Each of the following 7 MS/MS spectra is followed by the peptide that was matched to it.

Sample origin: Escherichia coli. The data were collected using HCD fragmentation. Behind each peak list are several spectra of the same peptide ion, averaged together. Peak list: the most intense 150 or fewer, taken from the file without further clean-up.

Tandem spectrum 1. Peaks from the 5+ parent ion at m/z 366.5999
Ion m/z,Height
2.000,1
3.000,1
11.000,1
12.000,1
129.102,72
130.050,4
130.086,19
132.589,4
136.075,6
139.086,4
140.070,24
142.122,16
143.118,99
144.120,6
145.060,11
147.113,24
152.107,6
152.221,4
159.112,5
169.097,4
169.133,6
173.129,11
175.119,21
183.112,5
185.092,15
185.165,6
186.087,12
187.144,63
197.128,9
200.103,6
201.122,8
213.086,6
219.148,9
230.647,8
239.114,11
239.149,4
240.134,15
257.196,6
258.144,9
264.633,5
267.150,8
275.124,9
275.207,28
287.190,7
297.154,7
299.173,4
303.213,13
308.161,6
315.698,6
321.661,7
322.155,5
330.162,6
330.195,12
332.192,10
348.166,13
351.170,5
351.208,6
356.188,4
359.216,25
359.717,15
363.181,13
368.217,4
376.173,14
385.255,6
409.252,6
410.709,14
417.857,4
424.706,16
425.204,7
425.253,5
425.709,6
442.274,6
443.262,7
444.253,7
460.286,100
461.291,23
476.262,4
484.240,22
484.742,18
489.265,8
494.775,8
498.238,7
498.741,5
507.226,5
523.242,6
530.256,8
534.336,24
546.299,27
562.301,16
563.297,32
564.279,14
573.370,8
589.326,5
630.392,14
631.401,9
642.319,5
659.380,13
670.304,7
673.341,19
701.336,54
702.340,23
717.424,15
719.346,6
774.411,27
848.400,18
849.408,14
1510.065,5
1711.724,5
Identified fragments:
147.11 → y1 +K
275.21 → y2 +K
460.29 → y4 +GQ
230.65 → y4 2+
573.37 → y5 +I
287.19 → y5 2+
630.39 → y6 +G
315.70 → y6 2+
717.42 → y7 +S
359.22 → y7 2+
719.35 → b6
129.10 → y1-H2O
130.09 → y1-NH3
257.20 → y2-H2O
385.26 → y3-H2O
442.27 → y4-H2O
443.26 → y4-NH3
213.09 → b2-H2O
564.28 → b5-H2O
701.34 → b6-H2O
351.17 → b6-H2O 2+
848.40 → b7-H2O
424.71 → b7-H2O 2+
498.24 → b8-H2O 2+
240.13 → SGI-H2O internal
258.14 → SGI internal
299.17 → IGQ internal
356.19 → GIGQ internal
376.17 → THH internal
523.24 → THHF internal
359.72 → y7 2+ isotope
425.20 → b7-H2O 2+ isotope
425.71 → b7-H2O 2+ 2nd isotope
461.29 → y4 isotope
498.74 → b8-H2O 2+ isotope
631.40 → y6 isotope
702.34 → b6-H2O isotope
849.41 → b7-H2O isotope
ID: ETITHHFFVSGIGQKK (99%)

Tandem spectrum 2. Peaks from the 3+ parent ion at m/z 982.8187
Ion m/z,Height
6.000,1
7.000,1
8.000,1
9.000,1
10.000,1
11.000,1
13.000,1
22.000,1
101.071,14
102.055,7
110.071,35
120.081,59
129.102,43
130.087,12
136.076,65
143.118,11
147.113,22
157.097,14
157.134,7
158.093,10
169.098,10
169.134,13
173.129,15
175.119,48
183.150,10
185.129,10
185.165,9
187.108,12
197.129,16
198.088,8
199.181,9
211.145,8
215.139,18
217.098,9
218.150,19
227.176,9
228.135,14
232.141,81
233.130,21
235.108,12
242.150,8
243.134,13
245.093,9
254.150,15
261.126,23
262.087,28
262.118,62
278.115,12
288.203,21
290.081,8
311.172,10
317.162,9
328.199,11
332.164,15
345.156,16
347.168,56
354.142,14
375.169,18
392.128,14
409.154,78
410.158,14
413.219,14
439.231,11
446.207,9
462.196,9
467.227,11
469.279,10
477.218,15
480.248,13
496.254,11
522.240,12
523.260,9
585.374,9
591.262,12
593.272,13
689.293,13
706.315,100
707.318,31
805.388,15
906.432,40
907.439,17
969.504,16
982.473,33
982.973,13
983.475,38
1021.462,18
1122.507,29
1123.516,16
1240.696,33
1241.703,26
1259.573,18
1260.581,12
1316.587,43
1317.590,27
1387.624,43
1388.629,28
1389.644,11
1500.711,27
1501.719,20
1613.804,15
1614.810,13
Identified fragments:
175.12 → y1 +R
232.14 → y2 +G
347.17 → y3 +D
462.20 → y4 +D
706.32 → y6 +PF
805.39 → y7 +V
906.43 → y8 +T
1021.46 → y9 +D
1122.51 → y10 +T
1259.57 → y11 +H
1316.59 → y12 +G
1387.62 → y13 +A
1500.71 → y14 +L
1613.80 → y15 +L
262.12 → b2 +FN
409.15 → b3 +M[+15.9949]
522.24 → b4 +L
593.27 → b5 +A
158.09 → y1-NH3
689.29 → y6-NH3
245.09 → b2-NH3
345.16 → b3-CH4SO
392.13 → b3-NH3
157.13 → LA-CO internal
169.13 → VP-CO internal
185.13 → LA internal
197.13 → VP internal
199.18 → LL-CO internal
227.18 → LL internal
228.14 → GGL internal
233.13 → M[+15.9949]L-CO internal
242.15 → LAG internal
261.13 → M[+15.9949]L internal
262.09 → NM[+15.9949] internal
332.16 → M[+15.9949]LA internal
354.14 → HTD internal
375.17 → NM[+15.9949]L internal
446.21 → NM[+15.9949]LA internal
101.07 → immonium Q
110.07 → immonium H
120.08 → immonium F
410.16 → b3 isotope
707.32 → y6 isotope
907.44 → y8 isotope
1123.52 → y10 isotope
1260.58 → y11 isotope
1317.59 → y12 isotope
1388.63 → y13 isotope
1389.64 → y13 2nd isotope
1501.72 → y14 isotope
1614.81 → y15 isotope
ID: FNM[+15.9949]LASIGQGAGGLLLAGHTDTVPFDDGR (99%)

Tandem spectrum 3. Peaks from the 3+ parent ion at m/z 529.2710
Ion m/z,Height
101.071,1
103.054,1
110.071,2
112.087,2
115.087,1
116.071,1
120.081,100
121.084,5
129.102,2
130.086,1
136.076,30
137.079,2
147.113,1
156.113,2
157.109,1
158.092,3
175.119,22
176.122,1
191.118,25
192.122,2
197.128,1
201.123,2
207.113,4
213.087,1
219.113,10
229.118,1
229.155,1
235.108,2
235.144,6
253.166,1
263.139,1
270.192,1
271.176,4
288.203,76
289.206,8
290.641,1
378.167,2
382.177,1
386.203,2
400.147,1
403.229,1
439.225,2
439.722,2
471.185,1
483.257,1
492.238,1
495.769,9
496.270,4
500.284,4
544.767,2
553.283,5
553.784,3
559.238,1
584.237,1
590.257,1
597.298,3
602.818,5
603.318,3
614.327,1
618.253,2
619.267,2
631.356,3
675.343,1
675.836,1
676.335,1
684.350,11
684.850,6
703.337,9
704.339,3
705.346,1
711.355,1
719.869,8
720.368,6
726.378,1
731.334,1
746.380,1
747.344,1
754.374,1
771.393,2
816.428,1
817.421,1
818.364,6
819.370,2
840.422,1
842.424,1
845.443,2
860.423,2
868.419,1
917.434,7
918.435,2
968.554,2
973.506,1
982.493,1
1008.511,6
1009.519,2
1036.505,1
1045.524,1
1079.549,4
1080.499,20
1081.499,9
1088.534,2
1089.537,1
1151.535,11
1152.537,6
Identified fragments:
175.12 → y1 +R
288.20 → y2 +I
403.23 → y3 +D
500.28 → y4 +P
614.33 → y5 +N
968.55 → y8 +ILQ
553.28 → y9 2+ +D[+21.9819]
602.82 → y10 2+ +V
684.35 → y11 2+ +Y
719.87 → y12 2+ +A
219.11 → b2 +FA
382.18 → b3 +Y
618.25 → b5 +VD[+21.9819]
731.33 → b6 +I
157.11 → y1-H2O
158.09 → y1-NH3
270.19 → y2-H2O
271.18 → y2-NH3
386.20 → y3-NH3
483.26 → y4-NH3
597.30 → y5-NH3
1088.53 → y9-NH3
544.77 → y9-NH3 2+
675.34 → y11-H2O 2+
675.84 → y11-NH3 2+
711.36 → y12-NH3 2+
191.12 → a2
590.26 → a5
703.34 → a6
201.12 → DI-CO internal
207.11 → AY-CO internal
213.09 → PD internal
229.12 → DI internal
235.11 → AY internal
235.14 → YV-CO internal
263.14 → YV internal
400.15 → YVD[+21.9819] internal
471.19 → AYVD[+21.9819] internal
492.24 → D[+21.9819]ILQ internal
101.07 → immonium Q
112.09 → immonium R-NH3
120.08 → immonium F
136.08 → immonium Y
121.08 → immonium F isotope
137.08 → immonium Y isotope
176.12 → y1 isotope
192.12 → a2 isotope
289.21 → y2 isotope
553.78 → y9 2+ isotope
603.32 → y10 2+ isotope
676.34 → y11-NH3 2+ isotope
684.85 → y11 2+ isotope
704.34 → a6 isotope
705.35 → a6 2nd isotope
720.37 → y12 2+ isotope
1089.54 → y9-NH3 isotope
ID: FAYVDILQNPDIR with a sodium ion in place of a proton (+21.982 Da); the site is not settled (99%)

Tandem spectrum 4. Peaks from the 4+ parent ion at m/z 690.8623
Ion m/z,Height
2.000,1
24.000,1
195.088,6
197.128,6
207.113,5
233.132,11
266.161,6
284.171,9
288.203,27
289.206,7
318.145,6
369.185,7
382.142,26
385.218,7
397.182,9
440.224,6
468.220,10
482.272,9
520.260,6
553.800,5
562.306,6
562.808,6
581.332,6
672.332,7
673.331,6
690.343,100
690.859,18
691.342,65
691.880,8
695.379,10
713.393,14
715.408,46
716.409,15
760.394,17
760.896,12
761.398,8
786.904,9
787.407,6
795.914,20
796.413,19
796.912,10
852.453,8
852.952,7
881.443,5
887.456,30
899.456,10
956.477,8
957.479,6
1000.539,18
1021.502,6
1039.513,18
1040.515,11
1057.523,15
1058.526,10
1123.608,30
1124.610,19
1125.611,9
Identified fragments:
284.17 → y2 +HK
385.22 → y3 +T
1123.61 → y11
562.31 → y11 2+
760.39 → y15 2+
795.91 → y16 2+ +A
852.45 → y17 2+ +L
713.39 → b6
899.46 → b8 +AD
956.48 → b9 +G
1057.52 → b10 +T
266.16 → y2-H2O
786.90 → y16-H2O 2+
482.27 → b4-H2O
695.38 → b6-H2O
881.44 → b8-H2O
1039.51 → b10-H2O
520.26 → b10-H2O 2+
690.86 → parent 4+
195.09 → GH internal
397.18 → TTGH internal
562.81 → y11 2+ isotope
760.90 → y15 2+ isotope
761.40 → y15 2+ 2nd isotope
787.41 → y16-H2O 2+ isotope
796.41 → y16 2+ isotope
796.91 → y16 2+ 2nd isotope
852.95 → y17 2+ isotope
957.48 → b9 isotope
1040.52 → b10-H2O isotope
1058.53 → b10 isotope
1124.61 → y11 isotope
1125.61 → y11 2nd isotope
ID: ETLRVNADGTLATTGHPEALGSALTHK (90%)

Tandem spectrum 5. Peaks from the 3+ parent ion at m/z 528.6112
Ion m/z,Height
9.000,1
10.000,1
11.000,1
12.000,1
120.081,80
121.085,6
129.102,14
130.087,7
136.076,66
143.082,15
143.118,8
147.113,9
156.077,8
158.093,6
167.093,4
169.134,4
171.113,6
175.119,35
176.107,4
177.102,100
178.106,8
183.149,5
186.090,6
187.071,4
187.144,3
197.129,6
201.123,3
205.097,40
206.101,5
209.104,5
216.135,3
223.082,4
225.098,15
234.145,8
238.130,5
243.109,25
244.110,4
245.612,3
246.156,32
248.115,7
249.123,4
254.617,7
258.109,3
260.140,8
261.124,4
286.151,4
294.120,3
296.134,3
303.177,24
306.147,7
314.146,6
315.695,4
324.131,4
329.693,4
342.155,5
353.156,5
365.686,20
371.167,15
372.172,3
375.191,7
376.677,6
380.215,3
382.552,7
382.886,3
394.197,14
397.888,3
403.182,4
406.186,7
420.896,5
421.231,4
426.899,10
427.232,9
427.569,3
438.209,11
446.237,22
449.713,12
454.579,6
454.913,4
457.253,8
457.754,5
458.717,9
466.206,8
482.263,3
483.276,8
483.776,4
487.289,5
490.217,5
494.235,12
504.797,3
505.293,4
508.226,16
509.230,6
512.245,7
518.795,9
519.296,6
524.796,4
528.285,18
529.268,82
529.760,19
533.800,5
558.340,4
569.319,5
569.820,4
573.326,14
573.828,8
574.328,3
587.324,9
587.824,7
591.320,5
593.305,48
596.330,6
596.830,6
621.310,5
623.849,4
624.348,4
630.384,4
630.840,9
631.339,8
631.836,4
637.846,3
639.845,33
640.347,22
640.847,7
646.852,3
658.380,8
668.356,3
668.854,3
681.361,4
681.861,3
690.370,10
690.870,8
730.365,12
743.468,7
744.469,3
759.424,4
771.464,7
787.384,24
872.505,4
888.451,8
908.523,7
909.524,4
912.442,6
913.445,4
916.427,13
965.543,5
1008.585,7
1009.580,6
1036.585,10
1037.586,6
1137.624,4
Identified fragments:
243.11 → y2 +HS
314.15 → y3 +A
371.17 → y4 +G
186.09 → y4 2+
508.23 → y5 +H
254.62 → y5 2+
621.31 → y6 +L
912.44 → y9 +PGH
591.32 → y11 2+ +LR
639.85 → y12 2+ +P
426.90 → y12 3+
690.37 → y13 2+ +T
205.10 → b2 +GF
306.15 → b3 +T
482.26 → b9 2+
225.10 → y2-H2O
296.13 → y3-H2O
353.16 → y4-H2O
490.22 → y5-H2O
245.61 → y5-H2O 2+
630.84 → y12-H2O 2+
681.36 → y13-H2O 2+
177.10 → a2
403.18 → HGAH internal
658.38 → PLRPGH internal
120.08 → immonium F
121.09 → immonium F isotope
178.11 → a2 isotope
206.10 → b2 isotope
244.11 → y2 isotope
372.17 → y4 isotope
427.23 → y12 3+ isotope
427.57 → y12 3+ 2nd isotope
509.23 → y5 isotope
631.34 → y12-H2O 2+ isotope
631.84 → y12-H2O 2+ 2nd isotope
640.35 → y12 2+ isotope
640.85 → y12 2+ 2nd isotope
681.86 → y13-H2O 2+ isotope
690.87 → y13 2+ isotope
913.45 → y9 isotope
ID: GFTPLRPGHLHGAHS (99%)

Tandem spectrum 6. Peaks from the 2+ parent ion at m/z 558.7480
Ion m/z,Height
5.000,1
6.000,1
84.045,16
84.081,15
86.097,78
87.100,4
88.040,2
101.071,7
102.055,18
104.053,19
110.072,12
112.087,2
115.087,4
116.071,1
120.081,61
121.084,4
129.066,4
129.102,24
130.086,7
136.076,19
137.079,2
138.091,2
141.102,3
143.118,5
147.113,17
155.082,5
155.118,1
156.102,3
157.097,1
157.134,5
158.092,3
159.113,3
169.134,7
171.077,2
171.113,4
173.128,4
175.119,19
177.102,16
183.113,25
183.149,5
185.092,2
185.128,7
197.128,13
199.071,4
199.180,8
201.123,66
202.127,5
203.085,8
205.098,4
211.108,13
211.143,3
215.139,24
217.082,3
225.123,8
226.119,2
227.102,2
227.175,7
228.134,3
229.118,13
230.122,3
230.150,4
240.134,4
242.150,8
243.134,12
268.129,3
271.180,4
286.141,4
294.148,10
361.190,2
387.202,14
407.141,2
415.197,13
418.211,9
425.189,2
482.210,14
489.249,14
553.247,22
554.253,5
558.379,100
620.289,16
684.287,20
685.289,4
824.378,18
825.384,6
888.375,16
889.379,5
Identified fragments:
147.11 → y1 +K
294.15 → y2 +M[+15.9949]
425.19 → y3 +M
482.21 → y4 +G
553.25 → y5 +A
684.29 → y6 +M
888.38 → y8 +GF
229.12 → b2 +EV
286.14 → b3 +G
129.10 → y1-H2O
130.09 → y1-NH3
230.15 → y2-CH4SO
361.19 → y3-CH4SO
418.21 → y4-CH4SO
489.25 → y5-CH4SO
620.29 → y6-CH4SO
824.38 → y8-CH4SO
211.11 → b2-H2O
268.13 → b3-H2O
415.20 → b4-H2O
102.06 → a1
201.12 → a2
407.14 → AGMM[+15.9949] internal
84.05 → immonium E-H2O
84.08 → immonium K-NH3
104.05 → immonium M
120.08 → immonium F
121.08 → immonium F isotope
202.13 → a2 isotope
230.12 → b2 isotope
554.25 → y5 isotope
685.29 → y6 isotope
825.38 → y8-CH4SO isotope
889.38 → y8 isotope
ID: EVGFMAGMM[+15.9949]K (90%); alternatively EVGFMAGM[+15.9949]MK (10%)

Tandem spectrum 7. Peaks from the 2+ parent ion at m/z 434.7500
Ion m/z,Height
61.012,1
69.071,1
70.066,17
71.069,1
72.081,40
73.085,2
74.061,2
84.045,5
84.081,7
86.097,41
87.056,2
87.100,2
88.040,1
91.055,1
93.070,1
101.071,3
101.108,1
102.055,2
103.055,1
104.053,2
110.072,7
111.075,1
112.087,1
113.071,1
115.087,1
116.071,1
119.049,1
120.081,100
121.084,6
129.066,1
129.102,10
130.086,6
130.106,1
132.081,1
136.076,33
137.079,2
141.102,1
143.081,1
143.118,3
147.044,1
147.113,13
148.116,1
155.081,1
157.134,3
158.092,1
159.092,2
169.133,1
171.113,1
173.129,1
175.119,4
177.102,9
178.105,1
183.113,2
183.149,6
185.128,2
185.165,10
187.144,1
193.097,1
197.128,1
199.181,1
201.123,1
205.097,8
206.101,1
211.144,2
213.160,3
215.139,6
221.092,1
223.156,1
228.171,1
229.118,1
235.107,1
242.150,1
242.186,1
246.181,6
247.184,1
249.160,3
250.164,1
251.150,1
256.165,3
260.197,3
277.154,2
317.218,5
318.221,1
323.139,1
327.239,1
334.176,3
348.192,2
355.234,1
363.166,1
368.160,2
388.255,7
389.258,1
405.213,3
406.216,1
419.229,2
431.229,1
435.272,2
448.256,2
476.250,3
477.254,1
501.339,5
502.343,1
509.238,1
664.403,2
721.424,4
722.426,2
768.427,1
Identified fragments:
147.11 → y1 +K
246.18 → y2 +V
317.22 → y3 +A
388.26 → y4 +A
501.34 → y5 +L
664.40 → y6 +Y
721.42 → y7 +G
205.10 → b2 +FG
368.16 → b3 +Y
129.10 → y1-H2O
130.09 → y1-NH3
228.17 → y2-H2O
177.10 → a2
115.09 → AA-CO internal
143.08 → AA internal
143.12 → AV-CO internal
157.13 → LA-CO internal
171.11 → AV internal
185.13 → LA internal
193.10 → GY-CO internal
221.09 → GY internal
242.15 → AAV internal
249.16 → YL-CO internal
256.17 → LAA internal
277.15 → YL internal
334.18 → GYL internal
348.19 → YLA internal
355.23 → LAAV internal
405.21 → GYLA internal
419.23 → YLAA internal
72.08 → immonium V
84.08 → immonium K-NH3
86.10 → immonium L/I
101.11 → immonium K
120.08 → immonium F
136.08 → immonium Y
73.09 → immonium V isotope
87.10 → immonium L/I isotope
121.08 → immonium F isotope
130.11 → y1-H2O isotope
137.08 → immonium Y isotope
148.12 → y1 isotope
178.11 → a2 isotope
206.10 → b2 isotope
247.18 → y2 isotope
250.16 → YL-CO internal isotope
318.22 → y3 isotope
389.26 → y4 isotope
406.22 → GYLA internal isotope
502.34 → y5 isotope
722.43 → y7 isotope
ID: FGYLAAVK (99%)